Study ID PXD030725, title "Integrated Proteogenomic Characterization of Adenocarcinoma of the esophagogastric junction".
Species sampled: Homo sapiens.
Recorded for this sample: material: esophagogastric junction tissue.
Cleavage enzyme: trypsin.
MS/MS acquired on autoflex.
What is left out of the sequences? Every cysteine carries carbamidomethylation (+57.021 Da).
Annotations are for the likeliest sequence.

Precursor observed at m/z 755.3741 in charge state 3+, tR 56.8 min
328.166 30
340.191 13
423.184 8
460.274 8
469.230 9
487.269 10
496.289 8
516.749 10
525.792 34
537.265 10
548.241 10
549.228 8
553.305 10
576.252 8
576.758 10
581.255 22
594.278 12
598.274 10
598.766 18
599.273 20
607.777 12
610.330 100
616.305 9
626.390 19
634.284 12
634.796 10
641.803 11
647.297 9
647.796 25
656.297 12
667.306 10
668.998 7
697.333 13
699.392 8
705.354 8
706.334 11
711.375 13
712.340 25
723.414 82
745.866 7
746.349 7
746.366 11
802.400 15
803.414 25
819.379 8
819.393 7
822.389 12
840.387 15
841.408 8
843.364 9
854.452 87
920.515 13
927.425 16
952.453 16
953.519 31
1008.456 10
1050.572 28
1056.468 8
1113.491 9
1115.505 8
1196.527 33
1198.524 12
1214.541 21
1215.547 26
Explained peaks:
m/z 328.166: internal PVM
m/z 496.289: y5
m/z 525.792: y11^2+
m/z 548.241: b5-NH3
m/z 553.305: y6
m/z 598.766: b11-H2O^2+
m/z 599.273: b11-H2O^2+ isotope
m/z 607.777: b11^2+
m/z 610.330: y7
m/z 647.297: b12-H2O^2+
m/z 647.796: b12-NH3^2+
m/z 656.297: b12^2+
m/z 697.333: b13-NH3^2+
m/z 712.340: b6
m/z 723.414: y8
m/z 819.379: b15-NH3^2+
m/z 822.389: b7-H2O
m/z 840.387: b7
m/z 841.408: y17-H2O^2+
m/z 854.452: y9
m/z 927.425: b8
m/z 953.519: y10
m/z 1050.572: y11
m/z 1056.468: b9
m/z 1113.491: b10
m/z 1196.527: b11-H2O
m/z 1214.541: b11
m/z 1215.547: b11 isotope
Peptide candidates:
1. ELANHFQSEGTPVMIGGGVLAH [99%]
Mods: none
Molecular formula: C99H154N28O31S
Monoisotopic mass: 2263.1056 Da
Bonds covered: 12 of 21
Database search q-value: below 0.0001
Source protein: Ufm1-specific protease 2 (UFSP2, Q9NUQ7)
Protein positions: 385-406
Protein's organism: Homo sapiens
Termini: one end was not made by the enzyme